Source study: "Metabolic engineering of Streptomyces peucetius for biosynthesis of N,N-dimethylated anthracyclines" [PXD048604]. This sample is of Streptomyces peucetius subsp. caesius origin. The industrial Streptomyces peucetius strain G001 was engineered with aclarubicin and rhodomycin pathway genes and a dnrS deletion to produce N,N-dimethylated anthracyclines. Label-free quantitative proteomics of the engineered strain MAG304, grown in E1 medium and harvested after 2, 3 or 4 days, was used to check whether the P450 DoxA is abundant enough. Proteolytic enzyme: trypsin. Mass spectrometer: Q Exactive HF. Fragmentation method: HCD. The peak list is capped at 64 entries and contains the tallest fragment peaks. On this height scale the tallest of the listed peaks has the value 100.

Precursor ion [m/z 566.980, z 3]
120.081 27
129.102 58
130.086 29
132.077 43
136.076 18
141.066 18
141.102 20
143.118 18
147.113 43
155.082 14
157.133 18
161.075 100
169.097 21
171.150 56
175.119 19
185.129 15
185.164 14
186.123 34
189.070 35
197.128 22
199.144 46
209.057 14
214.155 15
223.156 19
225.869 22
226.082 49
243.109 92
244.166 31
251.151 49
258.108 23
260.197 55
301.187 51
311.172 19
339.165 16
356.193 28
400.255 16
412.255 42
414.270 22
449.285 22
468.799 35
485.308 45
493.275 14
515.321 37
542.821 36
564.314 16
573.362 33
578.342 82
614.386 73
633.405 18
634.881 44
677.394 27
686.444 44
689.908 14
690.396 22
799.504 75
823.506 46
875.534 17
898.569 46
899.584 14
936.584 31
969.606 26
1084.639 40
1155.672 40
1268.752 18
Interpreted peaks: 161.08 [a2]; 243.11 [internal-NQ]; 578.34 [y11^2]; 799.50 [y7]; 614.39 [y6]; 129.10 [y1-H2O]; 301.19 [y3]; 898.57 [y8]; 485.31 [y9^2]; 634.88 [y12^2]; 147.11 [y1]; 1084.64 [y10]; 1155.67 [y11]; 515.32 [y5]; 542.82 [y10^2]; 189.07 [b2]; 244.17 [y2]; 130.09 [y1-NH3]; 356.19 [internal-NQL]; 969.61 [y9]; 258.11 [internal-ADA]; 690.40 [y13-NH3^2]; 414.27 [y4]; 1268.75 [y12]; 157.13 [internal-LA-CO]; 400.26 [y7^2]; 185.13 [internal-LA]; 155.08 [internal-GP]; 689.91 [y13-H2O^2]
Matches:
  GMNQLADAVK(+57.02)VTLGPK	0.90
Chemical formula: C73H127N21O23S
Explained intensity: 55%
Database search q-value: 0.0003
Protein match: Chaperonin GroEL (groL, A0ABY6I7C9)
Location: 18-33
Measured neutral mass: 1697.918 Da
Residues whose order the peaks leave open: G1-M2, N3-Q4